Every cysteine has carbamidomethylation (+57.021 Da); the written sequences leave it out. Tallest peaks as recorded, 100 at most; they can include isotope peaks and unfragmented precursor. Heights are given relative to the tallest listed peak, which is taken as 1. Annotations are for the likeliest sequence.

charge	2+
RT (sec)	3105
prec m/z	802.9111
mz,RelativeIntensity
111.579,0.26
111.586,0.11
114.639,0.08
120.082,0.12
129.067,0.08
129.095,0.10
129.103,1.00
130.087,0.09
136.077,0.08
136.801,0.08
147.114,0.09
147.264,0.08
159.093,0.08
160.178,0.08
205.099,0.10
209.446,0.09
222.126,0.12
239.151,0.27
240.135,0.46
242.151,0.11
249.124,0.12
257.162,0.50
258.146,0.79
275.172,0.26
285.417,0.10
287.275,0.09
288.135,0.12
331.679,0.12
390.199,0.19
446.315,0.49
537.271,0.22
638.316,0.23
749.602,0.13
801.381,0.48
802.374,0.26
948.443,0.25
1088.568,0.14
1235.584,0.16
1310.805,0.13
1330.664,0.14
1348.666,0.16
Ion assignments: 147.114 = y_1, 275.172 = y_2, 390.199 = y_3, 537.271 = y_4, 638.316 = y_5, 948.443 = y_7, 1235.584 = y_9, 1348.666 = y_10, 257.162 = b_2, 1330.664 = b_10, 129.103 = y_1-H2O, 130.087 = y_1-NH3, 258.146 = y_2-NH3, 239.151 = b_2-H2O, 240.135 = b_2-NH3, 242.151 = int QL, 249.124 = int TF, 288.135 = int TW, 120.082 = immonium F, 136.077 = immonium Y, 159.093 = immonium W
Top candidate: KQLTWFYTFDQK
How sure: 99%
Chemical formula: C78H109N17O20 | Mass error: +2.6 ppm | Explained intensity: 64% | Backbone bonds with an ion: 8 of 11 | Species: Homo sapiens | Residues the ladder does not order: K1-Q2, T4-W5, F6-Y7

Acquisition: This one is from Homo sapiens. Acquired with HCD fragmentation.